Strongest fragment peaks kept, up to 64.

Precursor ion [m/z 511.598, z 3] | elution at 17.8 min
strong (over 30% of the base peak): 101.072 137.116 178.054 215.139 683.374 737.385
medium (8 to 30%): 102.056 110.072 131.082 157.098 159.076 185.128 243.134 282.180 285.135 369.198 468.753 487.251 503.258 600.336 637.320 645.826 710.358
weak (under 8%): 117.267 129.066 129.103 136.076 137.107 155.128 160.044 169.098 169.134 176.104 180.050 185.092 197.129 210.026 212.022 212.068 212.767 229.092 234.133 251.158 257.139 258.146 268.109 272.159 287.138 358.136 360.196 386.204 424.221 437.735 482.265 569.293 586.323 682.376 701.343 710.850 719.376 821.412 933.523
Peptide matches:
#1 LENNENK[Label:13C(6)15N(2)]PVTNSR[Label:13C(6)15N(4)] (confidence 99%)
Elemental formula: C49[13C]12H103N15[15N]6O24
Calculated monoisotopic mass: 1531.7710 Da
Intensity explained: 35%
Cleavages seen: 9 of 12
Precursor neutral mass: 1531.772 Da
Peak labels: E immonium (102.056), y3-NH3++ (185.092), y1 (185.128), a2 (215.139), b2 (243.134), y2 (272.159), internal ENN (358.136), y3 (386.204), y4 (487.251), y5-NH3 (569.293), y5 (586.323), y11-NH3++ (637.320), y11++ (645.826), y6 (683.374), y12-H2O++ (701.343), y12++ (710.358), y8 (933.523)

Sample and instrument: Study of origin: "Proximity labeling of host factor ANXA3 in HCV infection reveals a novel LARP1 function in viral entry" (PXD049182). Recorded for this sample: organism: Homo sapiens; hepatitis C virus; strain: Huh7.5; material: cell lysate streptavidin pull-down; extract: biotinylated proteins, streptavidin enrichment, in-gel trypsin digest. The digestion used trypsin. Run on Q Exactive, fragmented with HCD.